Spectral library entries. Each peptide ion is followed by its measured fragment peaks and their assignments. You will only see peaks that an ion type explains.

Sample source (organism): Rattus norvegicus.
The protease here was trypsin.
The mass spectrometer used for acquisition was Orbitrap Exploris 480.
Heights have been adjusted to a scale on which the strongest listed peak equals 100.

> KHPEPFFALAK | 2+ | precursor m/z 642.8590
[120.081,86] = imm(F)
[129.102,100] = y1-H2O
[147.113,27] = y1
[218.150,13] = y2
[266.161,34] = b2
[463.234,20] = internal PFFA
[576.320,13] = internal PFFAL
[578.812,12] = y10²⁺
[689.329,17] = internal PEPFFA
[793.461,45] = y7
[1019.561,93] = y9
Chance of being right: 99%

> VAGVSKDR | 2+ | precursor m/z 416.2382
[129.102,97] = internal GV-CO
[143.118,49] = a2
[157.097,11] = internal GV
[171.113,35] = b2
[175.119,100] = y1
[228.134,21] = b3
[302.674,8] = y5²⁺
[315.202,10] = internal VSK
[331.185,32] = y6²⁺
[366.703,52] = y7²⁺
[505.272,53] = y4
[604.340,8] = y5
[661.362,91] = y6
[732.400,46] = y7
Chance of being right: 99%

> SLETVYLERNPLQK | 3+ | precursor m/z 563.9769
[129.102,22] = y1-H2O
[136.076,10] = imm(Y)
[147.113,11] = y1
[173.128,100] = a2
[201.123,22] = b2
[213.087,7] = internal ET-H2O
[231.098,5] = internal ET
[257.160,6] = y2-H2O
[258.145,12] = y2-NH3
[275.172,5] = y2
[312.155,5] = b3-H2O
[330.166,4] = b3
[485.307,3] = y4
[755.452,3] = y6
[997.585,7] = y8
[1160.641,8] = y9
[1259.712,4] = y10
[1360.757,8] = y11
[1489.798,13] = y12
Chance of being right: 99%